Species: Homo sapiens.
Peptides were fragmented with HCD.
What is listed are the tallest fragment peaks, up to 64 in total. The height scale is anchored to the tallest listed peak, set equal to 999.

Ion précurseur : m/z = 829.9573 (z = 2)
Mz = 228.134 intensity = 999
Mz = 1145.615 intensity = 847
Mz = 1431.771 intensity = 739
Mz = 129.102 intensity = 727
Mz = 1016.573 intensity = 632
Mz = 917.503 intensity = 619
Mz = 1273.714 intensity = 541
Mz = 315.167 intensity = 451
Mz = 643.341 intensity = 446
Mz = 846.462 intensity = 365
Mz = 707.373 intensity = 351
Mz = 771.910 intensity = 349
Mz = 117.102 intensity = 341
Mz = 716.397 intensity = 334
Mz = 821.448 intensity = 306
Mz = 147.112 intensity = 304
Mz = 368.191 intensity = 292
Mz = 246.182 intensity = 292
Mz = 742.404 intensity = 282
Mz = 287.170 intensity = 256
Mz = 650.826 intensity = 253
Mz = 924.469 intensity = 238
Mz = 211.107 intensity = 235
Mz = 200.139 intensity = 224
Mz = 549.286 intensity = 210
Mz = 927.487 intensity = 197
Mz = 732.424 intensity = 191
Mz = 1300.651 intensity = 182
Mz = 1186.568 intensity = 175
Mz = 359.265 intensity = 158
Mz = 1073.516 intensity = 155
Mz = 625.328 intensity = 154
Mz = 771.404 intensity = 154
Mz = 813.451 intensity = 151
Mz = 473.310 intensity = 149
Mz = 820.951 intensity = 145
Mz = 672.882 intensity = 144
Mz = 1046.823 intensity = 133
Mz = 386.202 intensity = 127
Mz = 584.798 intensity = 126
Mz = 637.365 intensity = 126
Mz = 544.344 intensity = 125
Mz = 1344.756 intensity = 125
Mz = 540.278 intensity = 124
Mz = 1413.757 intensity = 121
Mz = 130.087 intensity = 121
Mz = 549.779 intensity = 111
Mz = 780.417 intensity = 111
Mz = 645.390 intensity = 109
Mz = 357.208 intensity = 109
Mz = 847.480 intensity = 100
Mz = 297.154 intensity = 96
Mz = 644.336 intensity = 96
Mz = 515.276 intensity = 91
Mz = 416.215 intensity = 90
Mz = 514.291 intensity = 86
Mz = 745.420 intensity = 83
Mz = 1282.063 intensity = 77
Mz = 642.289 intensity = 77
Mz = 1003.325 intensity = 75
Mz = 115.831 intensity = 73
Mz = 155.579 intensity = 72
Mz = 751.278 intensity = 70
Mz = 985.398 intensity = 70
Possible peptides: {"VQSAKEVANSTANLVK": "99%"}
Modifications: none | Precursor mass error: +0.1 ppm
Assignments: 129.10 = y1-18 | 130.09 = y1-17 | 147.11 = y1 | 200.14 = a2 | 211.11 = b2-17 | 228.13 = b2 | 246.18 = y2 | 287.17 = a3 | 297.15 = b3-18 | 315.17 = b3 | 359.27 = y3 | 368.19 = b4-18 | 386.20 = b4 | 416.22 = int. SAKE | 473.31 = y4 | 514.29 = b5 | 544.34 = y5 | 549.29 = b11-18^2+ | 549.78 = b11-17^2+ | 584.80 = b12-18^2+ | 625.33 = b6-18 | 637.37 = y12^2+ | 643.34 = b6 | 645.39 = y6 | 650.83 = b13^2+ | 672.88 = y13^2+ | 707.37 = b14^2+ | 716.40 = y14^2+ | 732.42 = y7 | 742.40 = b7 | 771.40 = y15-18^2+ | 771.91 = y15-17^2+ | 780.42 = y15^2+ | 813.45 = b8 | 820.95 = p-18^2+ | 821.45 = p-17^2+ | 846.46 = y8 | 917.50 = y9 | 927.49 = b9 | 1016.57 = y10 | 1145.62 = y11 | 1273.71 = y12 | 1300.65 = b13 | 1344.76 = y13 | 1413.76 = b14 | 1431.77 = y14